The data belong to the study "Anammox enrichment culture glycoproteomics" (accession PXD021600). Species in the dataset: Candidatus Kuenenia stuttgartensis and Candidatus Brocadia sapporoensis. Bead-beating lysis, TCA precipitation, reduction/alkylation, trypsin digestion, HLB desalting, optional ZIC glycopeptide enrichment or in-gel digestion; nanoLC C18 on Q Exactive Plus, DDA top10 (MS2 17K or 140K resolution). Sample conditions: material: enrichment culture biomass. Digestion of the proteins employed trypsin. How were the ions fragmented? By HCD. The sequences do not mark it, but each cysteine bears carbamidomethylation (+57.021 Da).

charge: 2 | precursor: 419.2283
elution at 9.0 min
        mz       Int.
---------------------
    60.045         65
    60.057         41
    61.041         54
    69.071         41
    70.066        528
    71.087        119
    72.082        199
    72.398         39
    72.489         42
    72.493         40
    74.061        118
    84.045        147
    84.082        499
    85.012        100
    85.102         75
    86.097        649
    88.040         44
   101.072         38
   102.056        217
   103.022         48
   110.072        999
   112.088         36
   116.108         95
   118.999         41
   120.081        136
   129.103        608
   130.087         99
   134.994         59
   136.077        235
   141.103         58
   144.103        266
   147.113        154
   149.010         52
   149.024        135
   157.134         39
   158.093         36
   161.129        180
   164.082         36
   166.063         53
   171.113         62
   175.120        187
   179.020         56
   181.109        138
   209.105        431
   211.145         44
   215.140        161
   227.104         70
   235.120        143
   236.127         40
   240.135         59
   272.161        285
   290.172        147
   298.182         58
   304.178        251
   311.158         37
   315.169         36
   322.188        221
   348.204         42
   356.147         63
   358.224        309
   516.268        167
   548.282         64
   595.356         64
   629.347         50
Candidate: HALPEE[+14.0157]K, probability 90%
Modified residues: methylation on E6
Calculated monoisotopic mass: 836.4392 Da
Explained intensity: 60%
Bond coverage: 4 of 6
Protein's organism: Kuenenia stuttgartiensis
Measured neutral mass: 836.442 Da
Fragment annotation: 70.066 = imm P | 84.045 = imm E-H2O | 84.082 = imm K-NH3 | 86.097 = imm L/I | 102.056 = imm E | 110.072 = imm H | 129.103 = y1-H2O | 130.087 = y1-NH3 | 147.113 = y1 | 181.109 = a2 | 209.105 = b2 | 211.145 = int. LP | 227.104 = int. PE | 272.161 = y2-H2O | 290.172 = y2 | 304.178 = b3-H2O | 322.188 = b3 | 516.268 = y4 | 548.282 = b5 | 629.347 = y5